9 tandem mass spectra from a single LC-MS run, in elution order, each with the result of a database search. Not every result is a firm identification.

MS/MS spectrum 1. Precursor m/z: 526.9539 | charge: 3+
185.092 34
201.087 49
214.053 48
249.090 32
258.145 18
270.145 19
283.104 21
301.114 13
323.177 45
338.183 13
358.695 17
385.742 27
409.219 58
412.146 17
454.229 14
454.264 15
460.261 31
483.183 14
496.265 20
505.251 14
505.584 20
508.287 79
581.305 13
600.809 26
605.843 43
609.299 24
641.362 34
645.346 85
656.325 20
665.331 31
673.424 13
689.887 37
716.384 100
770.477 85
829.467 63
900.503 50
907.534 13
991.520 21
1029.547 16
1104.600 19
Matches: {"AEPATTTHPTLALQK": "very likely, 90%"}
Explained peaks:
- 673.424: y6
- 770.477: y7
- 385.742: y7^2+
- 907.534: y8
- 605.843: y11^2+
- 641.362: y12^2+
- 689.887: y13^2+
- 460.261: y13^3+
- 201.087: b2
- 258.145: y2-NH3
- 270.145: a3
- 609.299: int. PATTTH
Probable second peptide in the scan: TM[Oxidation]EGNEALAHVAYR/3 at m/z 526.58, with b2 249.090, y2 338.183, y3 409.219, y4 508.287, y5 645.346, y6 716.384, y7 829.467, y8 900.503, y9 1029.547

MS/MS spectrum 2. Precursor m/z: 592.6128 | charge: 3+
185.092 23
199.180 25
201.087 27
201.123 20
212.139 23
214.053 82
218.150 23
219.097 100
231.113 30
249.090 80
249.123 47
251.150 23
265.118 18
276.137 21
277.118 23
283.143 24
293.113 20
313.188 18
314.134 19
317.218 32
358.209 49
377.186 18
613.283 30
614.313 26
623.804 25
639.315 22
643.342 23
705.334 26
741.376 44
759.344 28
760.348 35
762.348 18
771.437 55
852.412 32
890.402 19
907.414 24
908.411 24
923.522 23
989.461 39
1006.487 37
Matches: {"TM[Oxidation]KPTDEGLKEYFAE at M+1": "likely, 80%"}
Explained peaks:
- 219.097: y2
- 249.090: b2
- 377.186: b3
- 989.461: b9
- 623.804: b11^2+
- 705.334: b12^2+
- 201.087: y2-H2O
- 185.092: b2-CH4SO
- 313.188: b3-CH4SO
- 314.134: int. PTD
- 613.283: int. PTDEGL

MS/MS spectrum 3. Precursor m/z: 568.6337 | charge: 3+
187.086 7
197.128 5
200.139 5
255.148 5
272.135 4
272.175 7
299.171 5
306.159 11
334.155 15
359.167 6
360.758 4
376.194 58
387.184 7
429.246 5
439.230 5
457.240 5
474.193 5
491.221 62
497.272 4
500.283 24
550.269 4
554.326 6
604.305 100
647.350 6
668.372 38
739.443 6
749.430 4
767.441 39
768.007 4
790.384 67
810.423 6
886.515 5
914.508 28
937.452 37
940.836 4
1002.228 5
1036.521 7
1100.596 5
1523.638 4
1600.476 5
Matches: {"AKATGAPAVFWLDSNR": "near certain, 99%"}
Explained peaks:
- 376.194: y3
- 491.221: y4
- 604.305: y5
- 790.384: y6
- 937.452: y7
- 1036.521: y8
- 200.139: b2
- 429.246: b5
- 500.283: b6
- 299.171: b7^2+
- 668.372: b8
- 767.441: b9
- 914.508: b10
- 1100.596: b11
- 272.135: y2-NH3
- 359.167: y3-NH3
- 474.193: y4-NH3
- 387.184: y6-NH3^2+
- 749.430: b9-H2O
- 739.443: a9
- 886.515: a10
- 306.159: int. FW-CO
- 334.155: int. FW

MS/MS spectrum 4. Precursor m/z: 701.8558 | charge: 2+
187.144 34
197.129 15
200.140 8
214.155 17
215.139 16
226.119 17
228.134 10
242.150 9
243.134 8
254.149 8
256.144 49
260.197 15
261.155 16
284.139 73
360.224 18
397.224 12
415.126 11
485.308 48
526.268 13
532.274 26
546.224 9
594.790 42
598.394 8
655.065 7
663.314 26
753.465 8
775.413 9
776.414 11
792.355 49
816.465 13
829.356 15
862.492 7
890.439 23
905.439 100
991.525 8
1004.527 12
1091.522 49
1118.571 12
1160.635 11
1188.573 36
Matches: {"ITPWIEMGDVNK": "near certain, 99%"}
Explained peaks:
- 261.155: y2
- 360.224: y3
- 532.274: y5
- 663.314: y6
- 792.355: y7
- 905.439: y8
- 1091.522: y9
- 1188.573: y10
- 594.790: y10^2+
- 215.139: b2
- 197.129: b2-H2O
- 187.144: a2
- 243.134: int. IE
- 256.144: int. PW-CO
- 284.139: int. PW
- 397.224: int. PWI
- 526.268: int. PWIE

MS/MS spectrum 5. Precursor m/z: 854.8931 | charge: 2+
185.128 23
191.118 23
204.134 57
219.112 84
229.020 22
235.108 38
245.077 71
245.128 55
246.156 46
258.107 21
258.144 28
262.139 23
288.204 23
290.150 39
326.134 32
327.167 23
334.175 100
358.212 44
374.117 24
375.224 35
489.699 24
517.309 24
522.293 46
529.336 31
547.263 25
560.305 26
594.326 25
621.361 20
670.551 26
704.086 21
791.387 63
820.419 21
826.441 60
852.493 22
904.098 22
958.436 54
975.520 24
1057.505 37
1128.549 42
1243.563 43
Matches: {"[Gln->pyro-Glu]-QVDEESFAM[Oxidation]LENIGK": "very likely, 90%"}
Explained peaks:
- 204.134: y2
- 560.305: y5
- 820.419: y7
- 326.134: b3

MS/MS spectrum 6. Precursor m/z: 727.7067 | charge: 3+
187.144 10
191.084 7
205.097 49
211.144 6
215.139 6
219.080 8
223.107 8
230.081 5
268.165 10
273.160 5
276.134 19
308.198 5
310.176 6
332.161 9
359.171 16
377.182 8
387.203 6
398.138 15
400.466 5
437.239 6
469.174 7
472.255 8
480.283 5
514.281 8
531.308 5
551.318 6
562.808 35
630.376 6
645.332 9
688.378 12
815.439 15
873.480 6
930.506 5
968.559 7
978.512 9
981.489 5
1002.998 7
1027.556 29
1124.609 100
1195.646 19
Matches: {"GFATLVSYM[Oxidation]APPLEHAGLYK": "near certain, 99%"}
Explained peaks:
- 310.176: y2
- 480.283: y4
- 551.318: y5
- 688.378: y6
- 930.506: y8
- 1027.556: y9
- 514.281: y9^2+
- 1124.609: y10
- 562.808: y10^2+
- 1195.646: y11
- 205.097: b2
- 276.134: b3
- 377.182: b4
- 359.171: b4-H2O
- 472.255: b5-H2O
- 187.144: int. TL-CO
- 191.084: int. M[Oxidation]A-CO
- 211.144: int. PL
- 215.139: int. TL
- 219.080: int. M[Oxidation]A
- 308.198: int. PPL
- 398.138: int. SYM[Oxidation]
- 437.239: int. PPLE
- 469.174: int. SYM[Oxidation]A
- 645.332: int. PPLEHA

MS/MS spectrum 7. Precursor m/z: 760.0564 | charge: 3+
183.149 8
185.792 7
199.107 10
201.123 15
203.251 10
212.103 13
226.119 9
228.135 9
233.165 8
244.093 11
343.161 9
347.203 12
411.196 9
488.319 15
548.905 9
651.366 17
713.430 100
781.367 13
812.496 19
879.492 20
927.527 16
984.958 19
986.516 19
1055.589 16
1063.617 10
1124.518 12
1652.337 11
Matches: {"EEPNPTLDEVVQDVPGVVVSR": "very likely, 90%"}
Explained peaks:
- 713.430: y7
- 812.496: y8
- 927.527: y9
- 1055.589: y10
- 781.367: b7
- 1124.518: b10
- 199.107: int. PT
- 212.103: int. PN
- 228.135: int. VQ
- 244.093: int. QD
- 343.161: int. VQD

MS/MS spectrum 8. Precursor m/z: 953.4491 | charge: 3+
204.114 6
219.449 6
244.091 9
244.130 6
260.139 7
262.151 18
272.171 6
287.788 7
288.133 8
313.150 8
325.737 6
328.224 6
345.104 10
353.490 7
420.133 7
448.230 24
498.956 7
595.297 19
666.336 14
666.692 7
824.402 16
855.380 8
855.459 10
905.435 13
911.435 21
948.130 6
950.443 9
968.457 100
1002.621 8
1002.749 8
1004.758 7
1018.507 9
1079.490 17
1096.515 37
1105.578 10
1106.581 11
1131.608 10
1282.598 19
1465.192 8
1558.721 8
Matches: {"GDFGADKTLLLDGGDTWQGSGTAFWSR": "very likely, 90%"}
Explained peaks:
- 262.151: y2
- 448.230: y3
- 595.297: y4
- 666.336: y5
- 824.402: y7
- 911.435: y8
- 968.457: y9
- 1096.515: y10
- 1282.598: y11
- 905.435: b9
- 1131.608: b11
- 950.443: y9-H2O
- 1079.490: y10-NH3
- 244.091: int. GAD
- 244.130: int. DK
- 260.139: int. TW-CO
- 288.133: int. TW
- 328.224: int. TLL
- 345.104: int. DGGD

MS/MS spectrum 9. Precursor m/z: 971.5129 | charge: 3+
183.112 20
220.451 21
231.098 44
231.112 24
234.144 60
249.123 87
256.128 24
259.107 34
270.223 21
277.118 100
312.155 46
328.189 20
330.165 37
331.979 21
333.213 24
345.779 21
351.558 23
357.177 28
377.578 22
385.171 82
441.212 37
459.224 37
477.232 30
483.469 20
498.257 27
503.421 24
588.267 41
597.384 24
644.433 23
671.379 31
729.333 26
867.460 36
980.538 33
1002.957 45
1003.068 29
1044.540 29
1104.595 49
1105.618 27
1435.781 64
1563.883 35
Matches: {"EFVTEVPSAEIFKGVDIALFSAGATVSK": "very likely, 90%"}
Explained peaks:
- 234.144: y2
- 333.213: y3
- 867.460: y9
- 980.538: y10
- 1435.781: y15
- 1563.883: y16
- 1104.595: y22^2+
- 277.118: b2
- 477.232: b4
- 259.107: b2-H2O
- 459.224: b4-H2O
- 588.267: b5-H2O
- 249.123: a2
- 231.098: int. TE
- 256.128: int. PSA
- 312.155: int. VTE-H2O
- 328.189: int. VDI
- 330.165: int. VTE
- 385.171: int. PSAE
- 498.257: int. PSAEI

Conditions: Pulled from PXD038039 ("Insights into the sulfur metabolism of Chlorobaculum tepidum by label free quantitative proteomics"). The sample was obtained from Chlorobaculum tepidum TLS. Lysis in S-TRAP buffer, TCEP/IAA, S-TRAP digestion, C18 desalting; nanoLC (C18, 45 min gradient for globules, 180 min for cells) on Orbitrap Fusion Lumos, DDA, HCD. Sample conditions: material: whole cell lysate; time: 40 hours post incubation. Digestion of the proteins employed trypsin. The technique used to fragment the peptides was HCD.